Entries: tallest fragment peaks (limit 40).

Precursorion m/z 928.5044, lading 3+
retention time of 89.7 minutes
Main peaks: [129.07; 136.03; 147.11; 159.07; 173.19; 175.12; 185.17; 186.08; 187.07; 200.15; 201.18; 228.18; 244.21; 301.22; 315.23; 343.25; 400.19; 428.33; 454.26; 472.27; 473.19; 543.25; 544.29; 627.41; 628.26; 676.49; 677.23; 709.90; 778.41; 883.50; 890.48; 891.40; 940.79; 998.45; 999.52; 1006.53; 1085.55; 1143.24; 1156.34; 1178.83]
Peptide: SLNIAASDNRPLYVIASDGGLLAEPVK 99%
Share of listed intensity explained: 47%
Cleavages seen: 12 of 26
Precursor neutral mass: 2782.491 Da
Stretches of unproven order: S1-N3, A6-S7, N9-A16, G19-L22, P25-V26
Explained peaks: 129.07 is y1-H2O, 136.03 is imm. Y, 147.11 is y1, 173.19 is a2, 228.18 is y2-H2O, 315.23 is b3, 343.25 is y3, 428.33 is b4, 472.27 is y4, 543.25 is y5, 709.90 is y20+++, 883.50 is y9, 998.45 is y10, 1006.53 is y19++, 1085.55 is y11, 1143.24 is y22++, 1178.83 is y23++

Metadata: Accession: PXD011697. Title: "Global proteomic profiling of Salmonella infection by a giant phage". The analysed material came from Salmonella phage SPN3US. Conditions of this sample: material: cells; medium: M9CA medium with glucose. Protease: trypsin. Spectra from Orbitrap Fusion Lumos. MS2 resolution: low (0.5 m/z tolerance).